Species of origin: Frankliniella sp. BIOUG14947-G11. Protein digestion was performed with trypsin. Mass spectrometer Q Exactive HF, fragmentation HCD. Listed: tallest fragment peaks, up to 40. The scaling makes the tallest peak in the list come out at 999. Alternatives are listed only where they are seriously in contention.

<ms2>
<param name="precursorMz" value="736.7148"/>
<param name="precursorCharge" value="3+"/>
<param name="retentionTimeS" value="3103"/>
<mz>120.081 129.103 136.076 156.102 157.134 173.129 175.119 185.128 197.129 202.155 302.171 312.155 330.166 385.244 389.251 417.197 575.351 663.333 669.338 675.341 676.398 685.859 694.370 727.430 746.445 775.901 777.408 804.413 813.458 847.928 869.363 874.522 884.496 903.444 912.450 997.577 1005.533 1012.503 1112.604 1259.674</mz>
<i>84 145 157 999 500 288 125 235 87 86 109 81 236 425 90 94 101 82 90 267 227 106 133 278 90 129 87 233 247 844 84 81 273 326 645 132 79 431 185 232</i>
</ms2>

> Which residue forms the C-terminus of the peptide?
The residue is arginine (R).

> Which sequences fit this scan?
ALK(lac)ESGYQFDIAHTSVLTR
Posterior probability: 0.90
Close rivals: none

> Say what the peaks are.
120.081 -> immonium F | 136.076 -> immonium Y | 157.134 -> a2 | 175.119 -> y1 | 185.128 -> b2 | 302.171 -> K(lac)E-28 internal | 312.155 -> K(lac)E-18 internal | 330.166 -> K(lac)E internal | 385.244 -> b3 | 389.251 -> y3 | 417.197 -> K(lac)ES internal | 575.351 -> y5 | 675.341 -> y17^3+ | 676.398 -> y6 | 685.859 -> y12-17^2+ | 694.370 -> y12^2+ | 775.901 -> y13^2+ | 804.413 -> y14^2+ | 813.458 -> y7 | 847.928 -> y15^2+ | 884.496 -> y8 | 903.444 -> y16-18^2+ | 912.450 -> y16^2+ | 997.577 -> y9 | 1012.503 -> y17^2+ | 1112.604 -> y10 | 1259.674 -> y11